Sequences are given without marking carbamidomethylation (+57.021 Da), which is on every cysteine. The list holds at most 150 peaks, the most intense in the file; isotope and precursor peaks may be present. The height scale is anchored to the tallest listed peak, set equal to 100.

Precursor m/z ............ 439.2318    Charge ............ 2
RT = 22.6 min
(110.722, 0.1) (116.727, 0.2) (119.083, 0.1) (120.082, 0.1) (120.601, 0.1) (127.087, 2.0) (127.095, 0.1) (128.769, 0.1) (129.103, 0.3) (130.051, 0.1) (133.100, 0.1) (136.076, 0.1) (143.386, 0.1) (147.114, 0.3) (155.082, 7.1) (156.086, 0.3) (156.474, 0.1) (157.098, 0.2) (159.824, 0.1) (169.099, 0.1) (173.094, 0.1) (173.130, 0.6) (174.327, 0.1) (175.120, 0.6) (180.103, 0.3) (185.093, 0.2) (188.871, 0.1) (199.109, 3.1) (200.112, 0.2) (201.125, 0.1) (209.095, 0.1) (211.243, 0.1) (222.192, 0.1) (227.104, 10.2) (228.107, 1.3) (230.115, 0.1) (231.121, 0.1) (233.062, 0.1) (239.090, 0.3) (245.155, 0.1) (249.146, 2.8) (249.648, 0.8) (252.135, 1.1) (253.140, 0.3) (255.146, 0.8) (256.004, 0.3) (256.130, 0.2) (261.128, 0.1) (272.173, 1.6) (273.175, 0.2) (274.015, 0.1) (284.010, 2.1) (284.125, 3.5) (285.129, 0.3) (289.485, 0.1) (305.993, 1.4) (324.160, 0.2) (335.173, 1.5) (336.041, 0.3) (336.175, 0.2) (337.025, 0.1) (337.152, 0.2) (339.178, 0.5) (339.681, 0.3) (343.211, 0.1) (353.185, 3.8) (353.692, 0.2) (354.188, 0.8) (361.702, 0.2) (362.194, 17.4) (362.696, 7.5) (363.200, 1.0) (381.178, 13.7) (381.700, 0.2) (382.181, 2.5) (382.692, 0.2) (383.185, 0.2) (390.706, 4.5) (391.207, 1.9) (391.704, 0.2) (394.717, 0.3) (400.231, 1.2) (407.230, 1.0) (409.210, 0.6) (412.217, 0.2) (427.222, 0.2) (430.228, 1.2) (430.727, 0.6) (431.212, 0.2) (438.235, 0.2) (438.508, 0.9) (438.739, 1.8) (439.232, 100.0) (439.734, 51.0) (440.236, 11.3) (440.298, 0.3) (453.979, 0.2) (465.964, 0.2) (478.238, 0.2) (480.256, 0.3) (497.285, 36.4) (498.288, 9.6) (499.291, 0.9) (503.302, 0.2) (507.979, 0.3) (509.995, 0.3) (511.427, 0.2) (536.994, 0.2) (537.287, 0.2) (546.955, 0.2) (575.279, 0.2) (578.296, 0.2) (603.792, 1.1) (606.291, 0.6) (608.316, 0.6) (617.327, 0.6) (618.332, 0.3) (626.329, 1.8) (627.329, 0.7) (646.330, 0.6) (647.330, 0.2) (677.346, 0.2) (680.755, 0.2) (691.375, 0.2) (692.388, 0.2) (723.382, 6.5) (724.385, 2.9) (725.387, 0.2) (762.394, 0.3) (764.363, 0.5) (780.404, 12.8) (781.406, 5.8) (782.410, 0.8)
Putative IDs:
1. PGPEPGAPR	99%
Elemental formula: C38H60N12O12 | Theoretical neutral mass: 876.4454 Da | Precursor error: +4.2 ppm | Share of listed intensity explained: 93% | Backbone bonds with an ion: 8 of 8 | Protein: Alpha-1-syntrophin (SNTA1, Q13424) | Residues: 49-57 | Species: Homo sapiens | Observed mass: 876.449 Da | Residues whose order the peaks leave open: none
Fragment ions: precursor++ = 439.23, precursor++ isotope = 439.73, y5 = 497.29, y7++ = 362.19, b4 = 381.18, y8 = 780.40, precursor++ 2nd isotope = 440.24, int. PE = 227.10, y5 isotope = 498.29, y7++ isotope = 362.70, b2 = 155.08, y7 = 723.38, y8 isotope = 781.41, y8++ = 390.71, a4 = 353.19, int. GPE = 284.13, int. PE-CO = 199.11, y7 isotope = 724.39, y5++ = 249.15, b4 isotope = 382.18, a2 = 127.09, y8++ isotope = 391.21, y6 = 626.33, y2 = 272.17, int. PE isotope = 228.11, precursor-H2O++ = 430.23, y4 = 400.23, b3 = 252.14, y7++ 2nd isotope = 363.20, y5 2nd isotope = 499.29, y2-NH3 = 255.15, a4 isotope = 354.19, y8 2nd isotope = 782.41, y5++ isotope = 249.65, y6 isotope = 627.33, y6-H2O = 608.32, y1 = 175.12, precursor-H2O++ isotope = 430.73, b7 = 606.29, y8-H2O = 762.39, b3 isotope = 253.14, b2 isotope = 156.09, int. GPE isotope = 285.13, y5-NH3 = 480.26, y8-H2O++ = 381.70, y7 2nd isotope = 725.39, b4 2nd isotope = 383.19, a7 = 578.30, int. PE-CO isotope = 200.11, int. PEP = 324.16, y2 isotope = 273.18, y3 = 343.21, int. AP = 169.10, int. PE-H2O = 209.10

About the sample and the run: Source organism: Homo sapiens. These are HCD spectra.